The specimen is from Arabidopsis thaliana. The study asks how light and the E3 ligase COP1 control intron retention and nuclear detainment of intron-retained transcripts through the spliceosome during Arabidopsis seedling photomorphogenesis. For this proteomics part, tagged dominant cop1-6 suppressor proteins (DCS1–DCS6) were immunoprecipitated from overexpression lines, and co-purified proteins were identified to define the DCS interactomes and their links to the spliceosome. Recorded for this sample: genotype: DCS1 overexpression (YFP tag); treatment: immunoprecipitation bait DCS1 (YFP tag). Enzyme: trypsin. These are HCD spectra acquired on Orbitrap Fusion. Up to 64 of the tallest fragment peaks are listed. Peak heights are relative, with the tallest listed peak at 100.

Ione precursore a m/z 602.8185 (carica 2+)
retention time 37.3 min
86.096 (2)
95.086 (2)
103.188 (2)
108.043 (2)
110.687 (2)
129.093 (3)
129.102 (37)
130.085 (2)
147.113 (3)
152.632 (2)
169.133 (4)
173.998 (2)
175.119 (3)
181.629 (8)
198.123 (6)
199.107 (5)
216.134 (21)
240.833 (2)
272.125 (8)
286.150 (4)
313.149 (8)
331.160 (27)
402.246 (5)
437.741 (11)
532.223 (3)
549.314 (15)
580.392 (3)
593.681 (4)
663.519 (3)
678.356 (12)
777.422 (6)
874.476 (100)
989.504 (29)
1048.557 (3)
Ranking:
1. SKDPVEFVQR | 99%
Modified residues: none | Formula: C53H85N15O17 | Calculated mass: 1203.6248 Da | Explained intensity: 72% | Cleavages seen: 7 of 9 | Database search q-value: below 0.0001
Fragment assignments:
175.119  y1
198.123  b2-H2O
199.107  b2-NH3
216.134  b2
286.150  y2-NH3
313.149  b3-H2O
331.160  b3
402.246  y3
437.741  y7++
549.314  y4
678.356  y5
777.422  y6
874.476  y7
989.504  y8